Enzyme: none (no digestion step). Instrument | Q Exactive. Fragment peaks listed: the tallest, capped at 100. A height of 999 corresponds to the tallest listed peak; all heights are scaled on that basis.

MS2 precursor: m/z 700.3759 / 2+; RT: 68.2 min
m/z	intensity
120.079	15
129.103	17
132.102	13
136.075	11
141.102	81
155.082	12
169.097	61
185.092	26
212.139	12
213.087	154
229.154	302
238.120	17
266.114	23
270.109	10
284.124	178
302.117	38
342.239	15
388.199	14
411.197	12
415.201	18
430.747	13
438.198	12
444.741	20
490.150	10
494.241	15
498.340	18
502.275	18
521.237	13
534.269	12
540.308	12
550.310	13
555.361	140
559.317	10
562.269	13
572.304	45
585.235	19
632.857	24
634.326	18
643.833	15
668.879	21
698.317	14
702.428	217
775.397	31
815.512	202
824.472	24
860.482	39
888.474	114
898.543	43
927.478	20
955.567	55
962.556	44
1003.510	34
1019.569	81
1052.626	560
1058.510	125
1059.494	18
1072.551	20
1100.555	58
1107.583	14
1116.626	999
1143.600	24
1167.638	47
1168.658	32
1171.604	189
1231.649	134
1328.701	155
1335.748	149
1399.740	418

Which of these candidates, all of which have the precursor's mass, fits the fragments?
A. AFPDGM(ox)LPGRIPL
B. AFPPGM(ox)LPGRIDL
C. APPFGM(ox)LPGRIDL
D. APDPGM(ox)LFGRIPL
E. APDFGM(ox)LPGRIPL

D fits best.

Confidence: 0.99
Fragment assignments: 120.079 imm F, 132.102 y1, 141.102 a2, 155.082 int. PG, 169.097 b2, 185.092 int. PD-CO, 213.087 int. PD, 229.154 y2, 266.114 b3-H2O, 270.109 int. DPG, 284.124 b3, 302.117 int. PGM(ox), 342.239 y3, 415.201 int. PGM(ox)L, 438.198 b5, 498.340 y4, 521.237 b6-CH4SO, 555.361 y5, 562.269 int. PGM(ox)LF, 585.235 b6, 698.317 b7, 702.428 y6, 815.512 y7, 955.567 y9-CH4SO, 962.556 y8, 1019.569 y9, 1052.626 y10-CH4SO, 1058.510 b10, 1116.626 y10, 1143.600 a11, 1171.604 b11, 1231.649 y11, 1328.701 y12, 1399.740 prec